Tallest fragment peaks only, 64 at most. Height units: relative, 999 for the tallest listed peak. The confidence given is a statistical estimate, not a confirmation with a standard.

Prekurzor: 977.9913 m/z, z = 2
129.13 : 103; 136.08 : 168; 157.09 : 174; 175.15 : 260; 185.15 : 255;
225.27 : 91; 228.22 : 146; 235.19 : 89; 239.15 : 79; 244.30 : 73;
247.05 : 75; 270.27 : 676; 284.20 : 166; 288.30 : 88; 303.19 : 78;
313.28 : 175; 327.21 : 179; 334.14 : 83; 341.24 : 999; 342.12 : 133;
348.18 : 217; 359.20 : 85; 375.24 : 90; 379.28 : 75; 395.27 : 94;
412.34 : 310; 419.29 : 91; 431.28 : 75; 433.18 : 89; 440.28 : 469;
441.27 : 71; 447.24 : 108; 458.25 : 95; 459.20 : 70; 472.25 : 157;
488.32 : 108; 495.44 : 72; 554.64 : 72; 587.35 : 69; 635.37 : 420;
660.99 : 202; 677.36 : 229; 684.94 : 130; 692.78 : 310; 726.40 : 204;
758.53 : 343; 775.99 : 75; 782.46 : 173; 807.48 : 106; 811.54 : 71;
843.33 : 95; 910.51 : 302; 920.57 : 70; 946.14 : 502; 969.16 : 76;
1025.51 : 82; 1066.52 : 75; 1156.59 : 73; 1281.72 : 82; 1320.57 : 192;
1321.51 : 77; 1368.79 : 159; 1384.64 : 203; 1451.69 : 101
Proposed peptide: GVLAVM[Oxidation]PDMDKFPYTVR
Reliability: 0.80
Not ruled out: GVLAVMPDM[Oxidation]DKFPYTVR 0.15
The site of the modification is ambiguous.
Neutral mass: 1953.968 Da
Marked peaks under the best match: 129.13 -> a2; 136.08 -> imm Y; 157.09 -> b2; 175.15 -> y1; 270.27 -> b3; 313.28 -> a4; 341.24 -> b4; 375.24 -> y3; 412.34 -> a5; 440.28 -> b5; 441.27 -> b5 M+1; 587.35 -> b6; 635.37 -> y5; 660.99 -> b12 2+; 684.94 -> y11 2+; 758.53 -> y12 2+; 782.46 -> y6; 910.51 -> y7; 969.16 -> p-H2O 2+; 1025.51 -> y8; 1320.57 -> b12; 1321.51 -> b12 M+1; 1368.79 -> y11

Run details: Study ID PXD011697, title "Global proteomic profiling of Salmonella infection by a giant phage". Sample details: organism: Salmonella enterica serovar Typhimurium; material: cells; medium: M9CA medium with glucose. The peptides result from digestion with trypsin. Instrument | Orbitrap Fusion Lumos. Fragment tolerance: 0.5 m/z.